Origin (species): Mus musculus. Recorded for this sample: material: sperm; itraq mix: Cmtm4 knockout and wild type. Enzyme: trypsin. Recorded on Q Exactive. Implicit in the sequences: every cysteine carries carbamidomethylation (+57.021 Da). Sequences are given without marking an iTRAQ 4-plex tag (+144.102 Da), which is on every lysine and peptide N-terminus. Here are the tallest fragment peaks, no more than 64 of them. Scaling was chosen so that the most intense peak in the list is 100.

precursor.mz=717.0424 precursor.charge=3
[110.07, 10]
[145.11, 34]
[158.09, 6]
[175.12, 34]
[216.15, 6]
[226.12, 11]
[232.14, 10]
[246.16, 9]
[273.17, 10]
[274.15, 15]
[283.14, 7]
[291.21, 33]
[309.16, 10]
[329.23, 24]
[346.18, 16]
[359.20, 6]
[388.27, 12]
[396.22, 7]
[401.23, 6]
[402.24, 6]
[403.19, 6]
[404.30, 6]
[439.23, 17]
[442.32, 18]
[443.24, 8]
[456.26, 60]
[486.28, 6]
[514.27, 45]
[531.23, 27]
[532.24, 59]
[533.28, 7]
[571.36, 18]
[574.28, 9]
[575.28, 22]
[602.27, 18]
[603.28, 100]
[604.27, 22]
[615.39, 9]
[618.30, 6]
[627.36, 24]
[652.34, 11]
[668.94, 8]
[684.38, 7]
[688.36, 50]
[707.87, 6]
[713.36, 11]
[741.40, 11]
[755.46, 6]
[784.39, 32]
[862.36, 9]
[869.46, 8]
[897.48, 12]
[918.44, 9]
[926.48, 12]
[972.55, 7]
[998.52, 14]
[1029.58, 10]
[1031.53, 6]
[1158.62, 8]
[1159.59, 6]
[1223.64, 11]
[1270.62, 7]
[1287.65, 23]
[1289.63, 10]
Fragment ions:
  175.12 y1 +R
  359.20 y3 +PS
  456.26 y4 +P
  713.36 y6 +QE
  784.39 y7 +A
  897.48 y8 +I
  998.52 y9 +T
  1223.64 y11 +PQ
  232.14 b1 +S
  346.18 b2 +N
  443.24 b3 +P
  514.27 b4 +A
  627.36 b5 +I
  741.40 b6 +N
  869.46 b7 +Q
  926.48 b8 +G
  158.09 y1-17
  439.23 y4-17
  486.28 a4
  283.14 internal NPA
  396.22 internal NPAI
  145.11 intact tag
ID: SNPAINQGPQTIAQEPPSR [0.99]
Molecular formula: C88[13C]3H149N28[15N]O31 | Calculated mass: 2148.1045 Da | Precursor mass error: +0.4 ppm | Intensity explained: 37% | Bonds covered: 15 of 18 | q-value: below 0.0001 | Species: Mus musculus | Residues whose order the peaks leave open: P9-Q10, Q14-E15, P17-S18